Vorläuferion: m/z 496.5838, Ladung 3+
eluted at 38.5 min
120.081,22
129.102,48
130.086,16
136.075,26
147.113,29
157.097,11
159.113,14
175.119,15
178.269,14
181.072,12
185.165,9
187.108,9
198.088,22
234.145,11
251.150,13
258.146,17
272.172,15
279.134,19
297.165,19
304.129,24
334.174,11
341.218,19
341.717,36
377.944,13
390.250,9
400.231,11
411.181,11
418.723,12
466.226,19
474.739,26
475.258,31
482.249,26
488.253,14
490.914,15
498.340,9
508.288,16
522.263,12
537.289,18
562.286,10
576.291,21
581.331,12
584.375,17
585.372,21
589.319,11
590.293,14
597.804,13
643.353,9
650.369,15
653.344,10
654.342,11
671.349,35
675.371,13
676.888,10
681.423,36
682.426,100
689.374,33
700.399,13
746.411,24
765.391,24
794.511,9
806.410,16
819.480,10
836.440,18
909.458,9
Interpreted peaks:
147.113,y1 +K
590.293,y4 +WEQ
562.286,y9^2
597.804,y10^2 +A
654.342,y11^2 +I
181.072,b1 +(+43.01)-H
129.102,y1-H2O
130.086,y1-NH3
258.146,y2-NH3
490.914,p-NH3^3
120.081,imm F
Proposed peptides:
  (+43.01)-HIAFSGNKWEQK [0.40]
Observed mass: 1486.730 Da

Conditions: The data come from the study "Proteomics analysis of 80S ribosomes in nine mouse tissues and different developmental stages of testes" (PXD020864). The sample derives from Mus musculus. Sample details: material: kidney; time: adult; extract: 80S ribosome (monosome) proteins. The proteins had been digested by trypsin. Fragmentation was carried out by HCD, with Orbitrap Fusion Lumos as the instrument.